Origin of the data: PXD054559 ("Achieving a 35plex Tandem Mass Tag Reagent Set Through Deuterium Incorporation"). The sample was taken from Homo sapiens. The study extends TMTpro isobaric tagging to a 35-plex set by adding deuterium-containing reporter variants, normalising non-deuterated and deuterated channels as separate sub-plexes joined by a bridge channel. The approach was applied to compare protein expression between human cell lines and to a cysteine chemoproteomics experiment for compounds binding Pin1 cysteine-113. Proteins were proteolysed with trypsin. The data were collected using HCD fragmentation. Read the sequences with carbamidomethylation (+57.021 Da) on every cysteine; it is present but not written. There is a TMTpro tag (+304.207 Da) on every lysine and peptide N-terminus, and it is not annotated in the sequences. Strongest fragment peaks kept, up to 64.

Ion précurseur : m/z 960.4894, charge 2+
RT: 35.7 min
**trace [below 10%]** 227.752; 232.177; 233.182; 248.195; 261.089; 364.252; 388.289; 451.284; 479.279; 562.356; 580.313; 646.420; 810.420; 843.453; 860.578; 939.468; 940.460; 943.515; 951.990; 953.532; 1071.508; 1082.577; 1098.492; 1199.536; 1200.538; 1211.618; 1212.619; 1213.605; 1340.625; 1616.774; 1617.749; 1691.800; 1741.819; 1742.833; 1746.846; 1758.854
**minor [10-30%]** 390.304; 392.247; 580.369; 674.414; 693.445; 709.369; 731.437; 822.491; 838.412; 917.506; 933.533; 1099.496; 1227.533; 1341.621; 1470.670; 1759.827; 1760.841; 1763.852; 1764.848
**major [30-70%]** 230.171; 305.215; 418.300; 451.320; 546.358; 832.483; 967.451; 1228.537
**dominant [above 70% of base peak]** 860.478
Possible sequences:
1. SSTEEEMEIEK (99%)
Molecular formula: C68[13C]14H136N14[15N]4O31S
Calculated mass: 1918.9691 Da
Matched intensity: 32%
Bonds covered: 9 of 10
Protein: Golgin subfamily B member 1 (GOLGB1, Q14789)
Protein's organism: Homo sapiens
Marked peaks:
m/z 451.320: y1
m/z 580.369: y2
m/z 693.445: y3
m/z 822.491: y4
m/z 953.532: y5
m/z 1082.577: y6
m/z 1211.618: y7
m/z 392.247: b1
m/z 479.279: b2
m/z 709.369: b4
m/z 838.412: b5
m/z 967.451: b6
m/z 1098.492: b7
m/z 1227.533: b8
m/z 1340.625: b9
m/z 562.356: y2-H2O
m/z 364.252: a1
m/z 451.284: a2
m/z 810.420: a5
m/z 1199.536: a8
m/z 951.990: parent-NH3++
m/z 305.215: intact tag
m/z 1200.538: a8 isotope